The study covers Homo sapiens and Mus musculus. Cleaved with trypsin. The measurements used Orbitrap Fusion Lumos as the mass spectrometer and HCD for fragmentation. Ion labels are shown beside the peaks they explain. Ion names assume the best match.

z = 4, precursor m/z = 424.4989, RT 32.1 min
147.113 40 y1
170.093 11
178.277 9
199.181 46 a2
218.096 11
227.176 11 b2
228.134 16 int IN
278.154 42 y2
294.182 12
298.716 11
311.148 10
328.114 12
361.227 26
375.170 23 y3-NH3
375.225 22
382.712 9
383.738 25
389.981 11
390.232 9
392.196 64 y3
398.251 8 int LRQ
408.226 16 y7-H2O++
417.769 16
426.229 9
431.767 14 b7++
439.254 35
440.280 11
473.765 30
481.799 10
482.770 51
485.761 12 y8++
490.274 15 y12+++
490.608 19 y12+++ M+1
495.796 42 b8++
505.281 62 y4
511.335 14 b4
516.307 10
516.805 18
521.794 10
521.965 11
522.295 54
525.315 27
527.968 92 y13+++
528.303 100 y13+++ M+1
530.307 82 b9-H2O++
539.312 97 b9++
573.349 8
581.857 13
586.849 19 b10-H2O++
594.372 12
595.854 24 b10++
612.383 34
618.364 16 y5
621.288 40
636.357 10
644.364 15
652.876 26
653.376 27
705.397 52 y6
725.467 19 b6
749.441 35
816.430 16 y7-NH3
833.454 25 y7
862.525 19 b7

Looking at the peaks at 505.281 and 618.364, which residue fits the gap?
The residue mass of leucine or isoleucine (L/I) is 113.084, which matches the gap of 113.083.

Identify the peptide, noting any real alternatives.
ILRQLTHQSIINMK
Probability: 0.95

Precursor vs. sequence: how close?
Theory gives m/z 424.4988; the error is then +0.2 ppm.